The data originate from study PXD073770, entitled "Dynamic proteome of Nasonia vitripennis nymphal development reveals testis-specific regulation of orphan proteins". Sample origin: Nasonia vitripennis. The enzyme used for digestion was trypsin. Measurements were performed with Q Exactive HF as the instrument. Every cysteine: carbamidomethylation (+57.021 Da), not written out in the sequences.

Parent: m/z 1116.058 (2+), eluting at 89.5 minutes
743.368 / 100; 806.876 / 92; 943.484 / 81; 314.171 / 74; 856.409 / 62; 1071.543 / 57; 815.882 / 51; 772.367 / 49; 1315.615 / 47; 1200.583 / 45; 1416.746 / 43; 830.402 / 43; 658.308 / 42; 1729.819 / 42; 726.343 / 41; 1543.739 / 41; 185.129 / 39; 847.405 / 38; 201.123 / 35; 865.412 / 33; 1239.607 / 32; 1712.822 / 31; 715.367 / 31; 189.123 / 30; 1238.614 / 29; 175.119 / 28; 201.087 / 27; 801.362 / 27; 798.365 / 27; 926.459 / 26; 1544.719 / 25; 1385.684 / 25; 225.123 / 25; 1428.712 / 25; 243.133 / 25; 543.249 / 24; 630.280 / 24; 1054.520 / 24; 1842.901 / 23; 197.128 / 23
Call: QREESISLQEDLDSVLAELG
Confidence: secure, 99%
Close rivals: none close
PTMs: none
Neutral mass: 2230.101 Da
Residues whose order the peaks leave open: Q1-E4, A17-E18, L19-G20
Peaks accounted for: 189.123: y2 +LG | 543.249: b4 | 630.280: b5 +S | 743.368: b6 +I | 830.402: b7 +S | 943.484: b8 +L | 1071.543: b9 +Q | 1200.583: b10 +E | 1315.615: b11 +D | 658.308: b11(2+) | 1428.712: b12 +L | 1543.739: b13 +D | 772.367: b13(2+) | 815.882: b14(2+) +S | 1729.819: b15 +V | 865.412: b15(2+) | 1842.901: b16 +L | 726.343: b6-NH3 | 926.459: b8-NH3 | 1054.520: b9-NH3 | 806.876: b14-H2O(2+) | 1712.822: b15-NH3 | 856.409: b15-H2O(2+) | 185.129: internal LA | 201.087: internal AE | 201.123: internal SI | 225.123: internal EL-H2O | 243.133: internal EL | 314.171: internal LAE